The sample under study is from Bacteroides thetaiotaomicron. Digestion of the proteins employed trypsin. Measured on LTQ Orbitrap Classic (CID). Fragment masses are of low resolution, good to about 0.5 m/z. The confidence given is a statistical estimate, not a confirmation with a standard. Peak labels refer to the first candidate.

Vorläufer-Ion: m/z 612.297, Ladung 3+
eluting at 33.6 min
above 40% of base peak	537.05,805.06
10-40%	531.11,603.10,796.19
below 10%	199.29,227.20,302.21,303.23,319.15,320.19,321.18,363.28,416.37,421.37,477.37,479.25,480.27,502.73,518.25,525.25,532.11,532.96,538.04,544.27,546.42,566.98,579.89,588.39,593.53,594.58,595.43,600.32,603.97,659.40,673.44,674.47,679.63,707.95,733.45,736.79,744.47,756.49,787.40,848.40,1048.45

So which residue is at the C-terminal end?
Lysine, symbol K.

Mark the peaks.
- y14++, 805.06
- y14-H2O++, 796.19
- b2, 227.20
- y12++, 707.95
- y5++, 303.23
- y7, 848.40
- y11++, 659.40
- y9++, 546.42
- b5, 518.25
- y13++, 756.49
- b14++, 787.40
- y4, 477.37

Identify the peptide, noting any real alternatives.
LLPPPPEDQDQQNTDK (confidence 0.99)

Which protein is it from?
Biopolymer transport protein ExbD/TolR (BatF92_33550, A0A139JTP0), residues 42 to 57.